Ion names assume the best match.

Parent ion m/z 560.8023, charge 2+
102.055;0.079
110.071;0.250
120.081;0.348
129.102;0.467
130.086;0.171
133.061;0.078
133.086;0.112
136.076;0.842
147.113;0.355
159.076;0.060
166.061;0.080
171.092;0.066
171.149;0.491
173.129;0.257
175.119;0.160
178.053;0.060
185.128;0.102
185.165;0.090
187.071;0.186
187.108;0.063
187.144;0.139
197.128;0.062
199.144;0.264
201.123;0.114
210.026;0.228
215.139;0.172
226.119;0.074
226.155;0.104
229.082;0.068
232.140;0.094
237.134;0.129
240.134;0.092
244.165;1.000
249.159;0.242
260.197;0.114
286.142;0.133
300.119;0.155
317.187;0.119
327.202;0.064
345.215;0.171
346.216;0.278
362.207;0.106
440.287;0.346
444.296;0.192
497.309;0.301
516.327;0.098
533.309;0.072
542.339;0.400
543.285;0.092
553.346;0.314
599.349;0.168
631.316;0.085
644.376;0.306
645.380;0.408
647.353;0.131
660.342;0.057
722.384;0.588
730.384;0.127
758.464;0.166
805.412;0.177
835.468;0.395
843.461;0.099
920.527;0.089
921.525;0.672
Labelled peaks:
| m/z | ion |
|---|---|
| 175.12 | y1 +R |
| 232.14 | y2 +G |
| 444.30 | y4 +LV |
| 722.38 | y6 +YD |
| 835.47 | y7 +L |
| 187.07 | b2 +EG |
| 286.14 | b3 +V |
| 102.06 | a1 |
| 159.08 | a2 |
| 136.08 | imm(Y) |
Sequence: EGVLYDLVGR
Reliability: secure, 98%
Lower-ranked matches: none
Modifications: none
Chemical formula: C50H81N13O16
Calculated monoisotopic mass: 1119.5924 Da
Precursor error: -2.1 ppm
Explained intensity: 20%
Backbone bonds with an ion: 6 of 9
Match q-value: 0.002
Neutral mass: 1119.590 Da

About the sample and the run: enzyme=trypsin. Multiply charged fragments may be listed at their singly charged m/z, since the data were charge-deconvoluted.